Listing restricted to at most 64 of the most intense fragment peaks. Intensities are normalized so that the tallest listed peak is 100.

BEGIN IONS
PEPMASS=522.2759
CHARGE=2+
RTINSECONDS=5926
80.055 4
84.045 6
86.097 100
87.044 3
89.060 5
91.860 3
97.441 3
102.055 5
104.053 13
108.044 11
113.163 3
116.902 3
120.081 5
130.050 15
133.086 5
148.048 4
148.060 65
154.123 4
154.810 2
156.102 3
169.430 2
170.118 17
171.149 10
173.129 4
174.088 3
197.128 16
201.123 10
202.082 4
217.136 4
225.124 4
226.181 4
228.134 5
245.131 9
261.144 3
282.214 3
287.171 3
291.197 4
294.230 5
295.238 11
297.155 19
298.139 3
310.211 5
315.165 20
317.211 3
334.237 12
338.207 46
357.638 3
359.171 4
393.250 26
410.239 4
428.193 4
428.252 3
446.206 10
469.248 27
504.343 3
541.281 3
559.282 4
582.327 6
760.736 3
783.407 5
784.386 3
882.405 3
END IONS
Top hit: [-17.0265]-QLLMLNSLE - firm, 99%
Theoretical neutral mass: 1042.5369 Da
Precursor error: +0.3 ppm
Explained intensity: 68%
Protein: AP complex subunit sigma (PSYICH_LOCUS9989, A0A9P0GBR2)
Position in protein: 114-122
Organism: Psylliodes chrysocephalus
Observed mass: 1042.537 Da
Order not shown by the fragments: Q1-L2, N6-S7
Annotated peaks:
148.060 y1 +E
261.144 y2 +L
225.124 b2 +[-17.0265]-QL
338.207 b3 +L
469.248 b4 +M
582.327 b5 +L
783.407 b7 +NS
130.050 y1-H2O
84.045 a1
197.128 a2
310.211 a3
173.129 int(SL-CO)
174.088 int(NS-CO)
201.123 int(SL)
202.082 int(NS)
217.136 int(LM-CO)
228.134 int(LN)
245.131 int(LM)
297.155 int(LNS-H2O)
315.165 int(LNS)
428.252 int(LNSL)
446.206 int(MLNS)
86.097 imm L/I
102.055 imm E
104.053 imm M

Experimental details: Sample species: Psylliodes chrysocephalus. Experimental condition: material: whole body, adult females (pool of 4). Digestion of the proteins employed trypsin. Spectra were recorded on Q Exactive using HCD fragmentation.